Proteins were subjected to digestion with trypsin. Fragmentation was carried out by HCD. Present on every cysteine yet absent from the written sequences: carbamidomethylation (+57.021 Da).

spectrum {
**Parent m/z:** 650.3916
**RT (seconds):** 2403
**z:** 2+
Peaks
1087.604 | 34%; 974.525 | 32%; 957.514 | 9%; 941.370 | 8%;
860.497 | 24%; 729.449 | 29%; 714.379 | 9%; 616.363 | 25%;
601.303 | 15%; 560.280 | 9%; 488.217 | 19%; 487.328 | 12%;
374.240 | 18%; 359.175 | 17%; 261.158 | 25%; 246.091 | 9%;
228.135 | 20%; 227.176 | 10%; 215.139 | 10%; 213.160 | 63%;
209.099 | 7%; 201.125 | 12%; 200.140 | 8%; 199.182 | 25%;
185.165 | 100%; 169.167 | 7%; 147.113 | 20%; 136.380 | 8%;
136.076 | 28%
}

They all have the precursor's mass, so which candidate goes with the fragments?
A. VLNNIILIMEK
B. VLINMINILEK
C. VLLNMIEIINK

Choice C, VLLNMIEIINK. Totals of matched b and y ions: 3 for A, 7 for B and 10 for C.

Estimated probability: 0.99
Ion assignments: {"y1 +K": 147.113, "y2 +N": 261.158, "y3 +I": 374.240, "y4 +I": 487.328, "y5 +E": 616.363, "y6 +I": 729.449, "y7 +M": 860.497, "y8 +N": 974.525, "y9 +L": 1087.604, "b2 +VL": 213.160, "y8-NH3": 957.514, "a2": 185.165, "int(LL-CO)": 199.182, "int(LN-CO)": 200.140, "int(LL)": 227.176, "int(LN)": 228.135, "int(NM)": 246.091, "int(LNM)": 359.175, "int(NMIE)": 488.217}